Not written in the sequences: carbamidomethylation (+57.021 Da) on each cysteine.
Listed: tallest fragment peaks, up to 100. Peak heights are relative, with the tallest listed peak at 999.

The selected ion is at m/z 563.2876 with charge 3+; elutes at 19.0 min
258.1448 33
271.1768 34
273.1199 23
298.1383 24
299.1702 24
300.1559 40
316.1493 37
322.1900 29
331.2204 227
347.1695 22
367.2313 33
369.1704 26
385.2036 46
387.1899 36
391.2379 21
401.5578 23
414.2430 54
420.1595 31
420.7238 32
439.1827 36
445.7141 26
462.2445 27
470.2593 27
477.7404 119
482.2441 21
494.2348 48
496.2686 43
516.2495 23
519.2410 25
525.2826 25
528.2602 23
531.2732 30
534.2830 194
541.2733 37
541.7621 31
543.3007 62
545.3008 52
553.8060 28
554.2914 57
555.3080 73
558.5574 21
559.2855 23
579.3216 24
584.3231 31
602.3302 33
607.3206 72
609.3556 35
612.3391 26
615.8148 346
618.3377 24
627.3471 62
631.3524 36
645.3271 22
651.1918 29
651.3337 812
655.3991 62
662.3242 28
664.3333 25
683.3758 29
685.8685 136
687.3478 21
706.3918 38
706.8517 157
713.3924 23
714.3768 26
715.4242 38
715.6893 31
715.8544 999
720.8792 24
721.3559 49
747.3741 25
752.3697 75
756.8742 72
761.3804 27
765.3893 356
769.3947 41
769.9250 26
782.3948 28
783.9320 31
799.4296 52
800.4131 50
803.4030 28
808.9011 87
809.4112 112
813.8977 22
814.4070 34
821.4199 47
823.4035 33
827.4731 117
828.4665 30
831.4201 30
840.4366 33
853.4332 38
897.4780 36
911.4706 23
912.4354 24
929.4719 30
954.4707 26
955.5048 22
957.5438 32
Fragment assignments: y2 331.22, y4 543.30, y6 769.39, y6^2 385.20, y7 840.44, y7^2 420.72, y8 954.47, y8^2 477.74, y9^2 534.28, y10^2 615.81, y11^2 651.33, y12^2 715.85, y13^2 765.39, y14^2 808.90, b3 258.14, b4 387.19, y6-NH3 752.37, y7-NH3 823.40, y12-H2O^2 706.85, y13-NH3^2 756.87, int. APE 298.14, int. LNA 299.17, int. VEA 300.16, int. SVE 316.15, int. PEPD 439.18
Hits:
1. ASVEAYLNAPEPDRR (confidence 0.90)
Cleavages seen: 11 of 14
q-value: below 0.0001

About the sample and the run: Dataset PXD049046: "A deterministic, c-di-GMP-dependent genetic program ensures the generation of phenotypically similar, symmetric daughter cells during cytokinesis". Material from Myxococcus xanthus was analysed. The peptides result from digestion with trypsin. MS2 spectra: HCD, acquired on Orbitrap Exploris 480.